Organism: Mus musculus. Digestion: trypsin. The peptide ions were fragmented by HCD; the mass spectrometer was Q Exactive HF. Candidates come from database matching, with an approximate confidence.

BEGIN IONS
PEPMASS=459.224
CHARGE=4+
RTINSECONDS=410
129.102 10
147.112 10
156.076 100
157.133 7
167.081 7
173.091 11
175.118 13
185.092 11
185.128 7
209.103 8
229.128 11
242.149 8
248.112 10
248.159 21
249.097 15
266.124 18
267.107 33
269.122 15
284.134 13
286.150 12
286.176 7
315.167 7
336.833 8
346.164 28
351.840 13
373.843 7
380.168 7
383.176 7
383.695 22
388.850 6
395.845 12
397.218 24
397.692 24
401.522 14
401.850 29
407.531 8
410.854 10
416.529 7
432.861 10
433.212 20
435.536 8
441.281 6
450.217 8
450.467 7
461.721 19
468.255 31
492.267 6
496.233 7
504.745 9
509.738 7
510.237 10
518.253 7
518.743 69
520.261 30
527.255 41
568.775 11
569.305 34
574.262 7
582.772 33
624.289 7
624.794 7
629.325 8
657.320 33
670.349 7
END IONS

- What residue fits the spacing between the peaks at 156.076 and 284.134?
  Difference 128.058, in line with glutamine (Q) (residue mass 128.059).

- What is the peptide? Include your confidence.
  1. ERPHHHAGNQTTALQH | 0.99

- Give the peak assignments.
  156.08 y1, 157.13 internal-AL-CO, 173.09 internal-TA, 185.13 internal-AL, 209.10 internal-HA, 242.15 internal-LQ, 266.12 y2-H2O, 267.11 y2-NH3, 269.12 b2-NH3, 284.13 y2, 286.15 b2, 286.18 internal-TAL, 346.16 b9+++, 380.17 internal-HAGN, 388.85 b10+++, 397.22 y3, 397.69 b6++, 433.21 b7++, 461.72 b8++, 468.26 y4, 492.27 a4, 509.74 b9-H2O++, 518.74 b9++, 520.26 b4, 569.31 y5, 574.26 b10-NH3++, 582.77 b10++, 624.29 b11-H2O++, 624.79 b11-H2O++ isotope, 629.33 a5, 657.32 b5, 670.35 y6

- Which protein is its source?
  Nebulin (Neb, A0A571BF58), residues 5927 to 5942.

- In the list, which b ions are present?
  b2, b4, b5, b6, b7, b8, b9 and b10.

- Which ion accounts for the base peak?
  Peak at m/z 156.076, assigned y1: the last residue (H), charge 1+.

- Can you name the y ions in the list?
  y1, y2, y3, y4, y5 and y6.